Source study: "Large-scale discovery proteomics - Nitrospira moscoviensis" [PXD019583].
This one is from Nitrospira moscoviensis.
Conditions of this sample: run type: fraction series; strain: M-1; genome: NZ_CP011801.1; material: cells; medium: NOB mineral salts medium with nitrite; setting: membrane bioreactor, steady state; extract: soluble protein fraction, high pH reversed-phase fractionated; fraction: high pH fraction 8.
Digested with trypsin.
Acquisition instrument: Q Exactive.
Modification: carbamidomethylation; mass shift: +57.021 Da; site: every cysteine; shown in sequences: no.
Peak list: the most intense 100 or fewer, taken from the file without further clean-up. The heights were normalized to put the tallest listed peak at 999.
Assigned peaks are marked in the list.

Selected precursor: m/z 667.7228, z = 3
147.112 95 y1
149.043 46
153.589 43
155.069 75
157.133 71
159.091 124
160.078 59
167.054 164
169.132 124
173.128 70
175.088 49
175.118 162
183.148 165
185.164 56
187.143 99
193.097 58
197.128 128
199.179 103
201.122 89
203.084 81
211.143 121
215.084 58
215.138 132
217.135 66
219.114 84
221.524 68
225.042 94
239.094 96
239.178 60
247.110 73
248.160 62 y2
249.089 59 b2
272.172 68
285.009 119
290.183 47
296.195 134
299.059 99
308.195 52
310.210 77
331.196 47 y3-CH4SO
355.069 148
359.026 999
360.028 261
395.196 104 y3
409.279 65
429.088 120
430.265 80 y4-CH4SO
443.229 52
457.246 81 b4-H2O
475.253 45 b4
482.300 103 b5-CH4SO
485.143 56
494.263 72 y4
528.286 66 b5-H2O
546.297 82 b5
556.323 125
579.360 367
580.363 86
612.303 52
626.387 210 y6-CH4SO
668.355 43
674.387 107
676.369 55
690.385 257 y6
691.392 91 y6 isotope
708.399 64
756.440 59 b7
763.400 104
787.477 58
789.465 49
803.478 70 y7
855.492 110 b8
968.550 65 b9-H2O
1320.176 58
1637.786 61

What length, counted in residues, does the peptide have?
It contains 18 residues.

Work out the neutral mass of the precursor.
With 1.00728 as the proton mass, (m/z − 1.00728) × 3 = 2000.147 Da.

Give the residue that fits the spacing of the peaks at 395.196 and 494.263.
The spacing comes out at 99.067. That corresponds to valine (V), residue mass 99.068.

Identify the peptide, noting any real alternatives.
M(ox)TILAPIVMVLLPVVM(ox)TK (99%)

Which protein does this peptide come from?
Uncharacterized protein (NITMOv2_0732, A0A0K2G884), residues 335 to 352.